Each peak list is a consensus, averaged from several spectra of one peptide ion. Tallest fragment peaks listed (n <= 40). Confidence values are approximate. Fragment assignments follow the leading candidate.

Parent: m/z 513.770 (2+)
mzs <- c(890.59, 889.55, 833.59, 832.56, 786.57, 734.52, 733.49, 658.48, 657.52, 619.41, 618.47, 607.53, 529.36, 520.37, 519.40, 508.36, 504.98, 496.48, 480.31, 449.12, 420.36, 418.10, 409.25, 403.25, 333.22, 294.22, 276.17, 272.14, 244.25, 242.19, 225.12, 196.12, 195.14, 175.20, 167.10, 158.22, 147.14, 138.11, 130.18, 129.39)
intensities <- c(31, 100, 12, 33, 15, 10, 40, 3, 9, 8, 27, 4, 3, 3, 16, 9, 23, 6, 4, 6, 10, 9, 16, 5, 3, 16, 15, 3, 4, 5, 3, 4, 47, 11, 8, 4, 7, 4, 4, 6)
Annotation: 175.20 y1, 333.22 y3, 420.36 y4, 519.40 y5, 618.47 y6, 733.49 y7, 832.56 y8, 889.55 y9, 195.14 b2, 294.22 b3, 409.25 b4, 508.36 b5, 607.53 b6, 158.22 y1-NH3, 403.25 y4-NH3, 167.10 a2, 480.31 a5, 276.17 y2 or b3-H2O, 504.98 precursor-H2O++, 520.37 y5 M+1, 619.41 y6 M+1, 734.52 y7 M+1, 833.59 y8 M+1, 890.59 y9 M+1
Top hit: HGVDVVSGTR
How sure: very high
Mods: none; Molecular formula: C42H71N15O15; Theoretical neutral mass: 1025.5254 Da; Intensity explained: 83%; Stretches of unproven order: G8-T9

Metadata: This one is from Zea mays. The spectra were recorded with HCD fragmentation. Expect fragment mass errors of up to 0.5 m/z.